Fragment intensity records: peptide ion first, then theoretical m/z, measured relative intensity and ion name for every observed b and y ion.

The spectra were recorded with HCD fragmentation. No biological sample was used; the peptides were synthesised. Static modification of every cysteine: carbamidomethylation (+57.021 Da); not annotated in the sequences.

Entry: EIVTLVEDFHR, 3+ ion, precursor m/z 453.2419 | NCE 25
(175.119, 70) = y1, (230.127, 50) = y3(2+), (243.134, 100) = b2
(287.640, 30) = y4(2+), (312.178, 50) = y2, (342.202, 20) = b3
(352.162, 90) = y5(2+), (401.696, 580) = y6(2+), (443.250, 20) = b4
(458.238, 620) = y7(2+), (459.246, 160) = y3, (508.762, 1000) = y8(2+)
(558.296, 410) = y9(2+), (574.273, 220) = y4, (703.316, 510) = y5
(802.384, 440) = y6, (915.468, 100) = y7, (1016.516, 20) = y8

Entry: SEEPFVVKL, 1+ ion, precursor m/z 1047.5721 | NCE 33
(217.082, 620) = b2, (260.197, 700) = y2, (346.124, 620) = b3
(359.265, 330) = y3, (443.177, 500) = b4, (458.334, 180) = y4
(590.246, 780) = b5, (605.402, 70) = y5, (689.314, 1000) = b6
(702.455, 510) = y6, (788.383, 240) = b7, (831.497, 50) = y7

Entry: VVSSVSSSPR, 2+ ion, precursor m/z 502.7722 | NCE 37
(175.119, 40) = y1, (199.144, 250) = b2, (272.172, 50) = y2
(286.176, 30) = b3, (359.204, 30) = y3, (373.208, 20) = b4
(446.236, 90) = y4, (533.268, 460) = y5, (632.336, 130) = y6
(719.368, 180) = y7, (806.400, 1000) = y8, (905.469, 80) = y9

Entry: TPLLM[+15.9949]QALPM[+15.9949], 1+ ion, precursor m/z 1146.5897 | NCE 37
(166.053, 180) = y1, (199.108, 360) = b2, (263.106, 940) = y2
(312.192, 1000) = b3, (376.190, 80) = y3, (425.276, 660) = b4
(572.311, 320) = b5, (700.370, 250) = b6, (771.407, 200) = b7
(981.544, 50) = b9

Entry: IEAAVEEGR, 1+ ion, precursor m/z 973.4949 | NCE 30
(175.119, 270) = y1, (232.140, 620) = y2, (243.134, 110) = b2
(314.171, 250) = b3, (361.183, 520) = y3, (385.208, 360) = b4
(484.277, 140) = b5, (490.226, 70) = y4, (589.294, 50) = y5
(613.319, 100) = b6, (660.331, 80) = y6, (731.368, 1000) = y7
(742.362, 80) = b7, (799.383, 30) = b8, (860.411, 30) = y8